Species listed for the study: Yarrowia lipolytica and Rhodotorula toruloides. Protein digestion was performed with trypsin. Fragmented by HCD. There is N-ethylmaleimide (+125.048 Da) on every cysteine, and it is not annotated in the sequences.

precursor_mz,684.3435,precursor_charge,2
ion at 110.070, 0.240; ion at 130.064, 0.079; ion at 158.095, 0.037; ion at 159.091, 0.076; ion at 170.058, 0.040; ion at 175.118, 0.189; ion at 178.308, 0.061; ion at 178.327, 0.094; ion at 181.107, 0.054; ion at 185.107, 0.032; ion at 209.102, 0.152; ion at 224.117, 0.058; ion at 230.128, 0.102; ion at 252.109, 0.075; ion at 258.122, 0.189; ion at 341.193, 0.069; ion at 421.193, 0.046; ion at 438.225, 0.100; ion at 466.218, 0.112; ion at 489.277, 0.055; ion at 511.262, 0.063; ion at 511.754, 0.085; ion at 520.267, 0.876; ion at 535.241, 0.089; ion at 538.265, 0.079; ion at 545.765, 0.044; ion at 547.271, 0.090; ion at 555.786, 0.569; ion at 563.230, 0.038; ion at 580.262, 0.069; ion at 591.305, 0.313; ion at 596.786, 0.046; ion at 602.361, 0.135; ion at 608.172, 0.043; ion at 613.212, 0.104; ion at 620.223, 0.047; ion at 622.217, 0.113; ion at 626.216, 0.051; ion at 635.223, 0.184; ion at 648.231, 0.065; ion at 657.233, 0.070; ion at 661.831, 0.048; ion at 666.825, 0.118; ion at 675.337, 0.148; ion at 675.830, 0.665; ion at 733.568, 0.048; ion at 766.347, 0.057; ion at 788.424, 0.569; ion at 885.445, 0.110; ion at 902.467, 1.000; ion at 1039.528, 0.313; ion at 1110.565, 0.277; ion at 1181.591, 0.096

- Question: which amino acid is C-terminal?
  R, that is, arginine.

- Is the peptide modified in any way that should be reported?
  None to report.

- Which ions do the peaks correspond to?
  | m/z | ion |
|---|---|
| 175.118 | y1+ +R |
| 489.277 | y4+ +NTV |
| 602.361 | y5+ +I |
| 788.424 | y7+ +GE |
| 902.467 | y8+ +N |
| 1039.528 | y9+ +H |
| 520.267 | y9++ |
| 1110.565 | y10+ +A |
| 555.786 | y10++ |
| 1181.591 | y11+ +A |
| 591.305 | y11++ |
| 258.122 | b2+ +WA |
| 466.218 | b4+ +AH |
| 580.262 | b5+ +N |
| 158.095 | y1-NH3+ |
| 885.445 | y8-NH3+ |
| 511.262 | y9-H2O++ |
| 511.754 | y9-NH3++ |
| 547.271 | y10-NH3++ |
| 563.230 | b5-NH3+ |
| 230.128 | a2+ |
| 438.225 | a4+ |
| 675.337 | precursor-H2O++ |
| 675.830 | precursor-NH3++ |
| 181.107 | AH-CO internal |
| 209.102 | AH internal |
| 252.109 | HN internal |
| 110.070 | imm(H) |
| 159.091 | imm(W) |

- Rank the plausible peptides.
  WAAHNGEINTVR
Posterior probability: 99%

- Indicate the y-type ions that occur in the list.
  y1, y4, y5, y7, y8, y9, y10 and y11.

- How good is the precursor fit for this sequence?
  Using the theoretical m/z of 684.3444, one obtains an error of -1.3 ppm.